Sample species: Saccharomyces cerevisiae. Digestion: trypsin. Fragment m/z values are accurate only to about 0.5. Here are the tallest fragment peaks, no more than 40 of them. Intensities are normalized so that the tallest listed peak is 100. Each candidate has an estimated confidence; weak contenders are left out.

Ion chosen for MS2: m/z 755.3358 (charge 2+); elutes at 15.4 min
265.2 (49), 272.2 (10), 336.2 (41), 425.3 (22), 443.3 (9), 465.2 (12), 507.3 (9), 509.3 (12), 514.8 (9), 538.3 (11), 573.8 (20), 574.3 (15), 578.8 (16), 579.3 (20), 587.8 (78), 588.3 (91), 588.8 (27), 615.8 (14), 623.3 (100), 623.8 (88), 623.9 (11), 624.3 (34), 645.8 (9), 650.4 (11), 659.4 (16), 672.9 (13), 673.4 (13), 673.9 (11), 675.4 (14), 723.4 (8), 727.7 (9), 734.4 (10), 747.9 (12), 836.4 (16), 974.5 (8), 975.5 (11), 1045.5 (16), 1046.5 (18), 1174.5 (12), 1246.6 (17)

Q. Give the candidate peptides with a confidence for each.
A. {"LGYHFGPSDAEAVM(ox)": "almost certain"}

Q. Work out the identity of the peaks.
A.
265.2	y2
336.2	y3
443.3	a4
465.2	y4
587.8	b11²⁺
623.3	b12²⁺
672.9	b13²⁺
675.4	b6
974.5	b9
1045.5	b10
1174.5	b11

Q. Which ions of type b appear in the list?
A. b6, b9, b10, b11, b12 and b13.